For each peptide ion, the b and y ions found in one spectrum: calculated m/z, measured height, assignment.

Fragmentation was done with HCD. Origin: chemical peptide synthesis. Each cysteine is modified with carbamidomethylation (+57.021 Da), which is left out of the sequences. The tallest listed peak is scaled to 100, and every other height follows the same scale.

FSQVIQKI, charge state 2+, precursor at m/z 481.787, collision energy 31
132.102;25 y1,
235.108;68 b2,
251.173;9 y4^2,
260.197;100 y2,
363.166;47 b3,
364.737;20 y6^2,
388.255;49 y3,
462.235;51 b4,
501.340;84 y4,
575.319;22 b5,
600.408;99 y5,
703.377;13 b6,
728.466;74 y6,
815.499;98 y7

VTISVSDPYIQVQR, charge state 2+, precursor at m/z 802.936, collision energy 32
175.119;6 y1,
201.123;20 b2,
303.178;6 y2,
314.207;1 b3,
401.239;7 b4,
402.246;7 y3,
452.256;6 y7^2,
500.308;1 b5,
530.305;11 y4,
643.389;5 y5,
702.367;1 b7,
806.452;3 y6,
903.505;100 y7,
1018.532;13 y8,
1105.564;41 y9,
1204.632;10 y10,
1291.664;20 y11,
1404.748;4 y12

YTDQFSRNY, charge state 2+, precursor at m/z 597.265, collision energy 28
182.081;7 y1,
265.118;41 b2,
296.124;5 y2,
380.145;10 b3,
407.696;2 y6^2,
449.706;2 b7^2,
452.225;11 y3,
465.209;2 y7^2,
506.728;5 b8^2,
508.204;7 b4,
515.733;4 y8^2,
539.257;48 y4,
655.272;3 b5,
686.326;59 y5,
814.384;36 y6,
898.405;7 b7,
929.411;100 y7,
1012.448;8 b8,
1030.459;37 y8

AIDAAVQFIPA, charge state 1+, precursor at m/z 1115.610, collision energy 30
185.128;5 b2,
187.108;17 y2,
300.155;35 b3,
371.193;42 b4,
442.230;100 b5,
541.298;82 b6,
669.357;49 b7,
816.425;90 b8,
929.509;7 b9

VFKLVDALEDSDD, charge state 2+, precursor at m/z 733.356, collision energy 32
134.045;30 y1,
247.144;13 b2,
249.072;100 y2,
336.104;25 y3,
375.239;15 b3,
451.131;12 y4,
488.323;52 b4,
580.173;11 y5,
587.392;39 b5,
693.257;8 y6,
702.419;19 b6,
773.456;34 b7,
886.540;28 b8,
1015.582;9 b9,
1130.609;8 b10,
1217.641;5 b11,
1219.569;10 y11

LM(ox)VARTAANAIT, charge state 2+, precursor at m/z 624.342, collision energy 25
120.066;2 y1,
233.150;6 y2,
261.127;3 b2,
360.195;1 b3,
472.753;30 b9^2,
494.283;13 y10^2,
508.271;100 b10^2,
564.813;14 b11^2,
759.418;2 b7,
830.455;3 b8,
944.498;4 b9,
987.558;4 y10,
1015.535;27 b10,
1128.619;2 b11

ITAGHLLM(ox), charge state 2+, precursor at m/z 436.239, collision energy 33
166.053;60 y1,
215.139;43 b2,
279.137;19 y2,
392.221;13 y3,
480.257;100 b5,
529.280;26 y4,
586.302;24 y5,
593.341;90 b6,
657.339;64 y6,
706.425;6 b7,
758.387;89 y7

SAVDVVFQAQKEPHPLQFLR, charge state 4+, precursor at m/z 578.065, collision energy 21
159.076;23 b2,
258.145;8 b3,
373.172;4 b4,
387.237;3 y6^2,
472.240;4 b5,
504.293;13 y8^2,
531.295;1 y13^3,
568.814;1 y9^2,
571.309;1 b6,
580.318;12 y14^3,
613.341;23 y15^3,
646.363;20 y16^3,
684.706;86 y17^3,
717.729;100 y18^3,
732.410;3 y12^2,
741.408;4 y19^3,
773.467;2 y6,
796.439;1 y13^2,
869.973;1 y14^2,
1045.531;1 b10

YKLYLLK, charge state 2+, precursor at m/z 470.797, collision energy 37
147.113;97 y1,
260.197;100 y2,
292.166;29 b2,
373.281;50 y3,
389.265;8 y6^2,
405.250;30 b3,
536.344;49 y4,
568.313;8 b4,
649.428;99 y5,
681.397;10 b5,
777.523;34 y6,
794.481;2 b6

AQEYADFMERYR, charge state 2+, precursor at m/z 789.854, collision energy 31
175.119;13 y1,
200.103;39 b2,
329.146;26 b3,
338.182;7 y2,
451.221;100 y6^2,
492.209;5 b4,
494.283;14 y3,
508.735;6 y7^2,
544.253;3 y8^2,
623.326;2 y4,
625.785;35 y9^2,
678.273;8 b6,
690.306;12 y10^2,
754.335;10 y11^2,
825.341;2 b7,
901.435;29 y6,
1016.462;5 y7,
1087.499;7 y8,
1241.526;6 b10,
1250.562;2 y9,
1379.605;2 y10

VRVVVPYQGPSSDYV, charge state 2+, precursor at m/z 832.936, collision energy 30
256.177;3 b2,
281.150;11 y2,
355.245;2 b3,
454.314;14 b4,
499.793;4 b9^2,
553.382;100 b5,
650.435;1 b6,
667.293;8 y6,
724.315;15 y7,
774.396;2 b14^2,
813.498;13 b7,
852.373;5 y8,
941.557;34 b8,
998.578;16 b9,
1112.490;22 y10,
1182.663;4 b11,
1211.558;3 y11,
1269.695;3 b12,
1384.722;15 b13

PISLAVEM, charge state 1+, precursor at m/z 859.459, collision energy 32
211.144;46 b2,
298.176;94 b3,
411.260;45 b4,
482.297;100 b5,
581.366;21 b6,
710.408;7 b7

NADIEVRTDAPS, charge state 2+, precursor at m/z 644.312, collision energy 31
186.087;71 b2,
203.103;100 y2,
274.140;7 y3,
301.114;37 b3,
414.198;6 b4,
507.746;2 b9^2,
543.265;2 b10^2,
646.315;18 y6,
745.384;32 y7,
798.410;4 b7,
874.427;63 y8,
987.511;35 y9,
1014.485;33 b9,
1085.522;58 b10,
1102.537;53 y10,
1173.575;4 y11

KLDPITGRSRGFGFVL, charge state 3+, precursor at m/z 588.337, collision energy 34
132.102;3 y1,
231.170;2 y2,
242.186;2 b2,
357.213;5 b3,
598.830;1 y11^2,
703.899;100 y13^2,
761.412;21 y14^2,
766.920;3 b14^2,
817.954;21 y15^2